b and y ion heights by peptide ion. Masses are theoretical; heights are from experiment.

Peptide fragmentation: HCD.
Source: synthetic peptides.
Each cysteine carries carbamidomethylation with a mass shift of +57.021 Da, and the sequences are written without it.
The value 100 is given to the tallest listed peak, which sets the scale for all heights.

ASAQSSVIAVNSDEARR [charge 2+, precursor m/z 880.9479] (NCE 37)
[159.08, 27] b2
[175.12, 100] y1
[358.17, 28] b4
[402.26, 16] y3
[445.20, 8] b5
[509.26, 8] y9²⁺
[531.30, 45] y4
[565.80, 16] y10²⁺
[615.33, 16] y11²⁺
[658.85, 11] y12²⁺
[702.37, 9] y13²⁺
[744.39, 11] b8
[766.39, 19] y14²⁺
[801.91, 19] y15²⁺
[845.43, 9] y16²⁺
[847.40, 10] y7
[946.47, 19] y8
[1017.51, 29] y9
[1130.59, 21] y10
[1586.78, 9] b16

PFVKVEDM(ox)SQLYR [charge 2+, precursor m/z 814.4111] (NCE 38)
[175.12, 29] y1
[245.13, 100] b2
[338.18, 6] y2
[344.20, 20] b3
[451.27, 3] y3
[472.29, 4] b4
[571.36, 5] b5
[579.32, 6] y4
[642.82, 4] y10²⁺
[666.36, 9] y5
[692.35, 1] y11²⁺
[700.40, 1] b6
[813.39, 7] y6
[815.43, 1] b7
[928.42, 4] y7
[1057.46, 11] y8
[1156.53, 10] y9
[1284.63, 6] y10
[1383.69, 1] y11

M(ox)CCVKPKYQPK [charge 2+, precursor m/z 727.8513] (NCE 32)
[147.11, 13] y1
[244.17, 100] y2
[308.07, 26] b2
[372.22, 10] y3
[468.10, 24] b3
[567.17, 25] b4
[574.32, 12] y9²⁺
[606.27, 18] b9²⁺
[654.33, 13] y10²⁺
[760.44, 72] y6
[888.53, 24] y7
[987.60, 12] y8
[1211.54, 25] b9

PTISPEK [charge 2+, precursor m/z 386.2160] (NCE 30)
[147.11, 33] y1
[199.11, 32] b2
[276.16, 4] y2
[373.21, 97] y3
[399.22, 19] b4
[460.24, 62] y4
[573.32, 47] y5
[674.37, 100] y6

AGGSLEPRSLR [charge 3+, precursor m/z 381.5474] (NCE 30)
[129.07, 11] b2
[175.12, 9] y1
[186.09, 1] b3
[314.70, 46] y5²⁺
[375.24, 3] y3
[379.22, 5] y6²⁺
[435.76, 10] y7²⁺
[479.28, 10] y8²⁺
[507.79, 45] y9²⁺
[536.30, 100] y10²⁺
[628.39, 2] y5

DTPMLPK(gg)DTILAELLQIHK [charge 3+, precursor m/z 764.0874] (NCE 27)
[147.11, 4] y1
[217.08, 8] b2
[284.17, 8] y2
[314.13, 3] b3
[397.26, 4] y3
[440.77, 1] y7²⁺
[445.18, 12] b4
[449.23, 1] b7²⁺
[476.28, 3] y8²⁺
[525.31, 7] y4
[532.83, 6] y9²⁺
[557.27, 1] b9²⁺
[558.26, 11] b5
[638.40, 11] y5
[670.35, 2] b11²⁺
[751.48, 10] y6
[818.48, 2] y13²⁺
[867.00, 100] y14²⁺
[880.53, 14] y7
[897.45, 2] b7
[923.54, 33] y15²⁺
[951.56, 20] y8
[989.06, 6] y16²⁺
[1037.59, 28] y17²⁺
[1064.65, 13] y9
[1072.57, 1] b18²⁺
[1113.52, 2] b9
[1226.61, 2] b10
[1278.78, 1] y11
[1393.80, 1] y12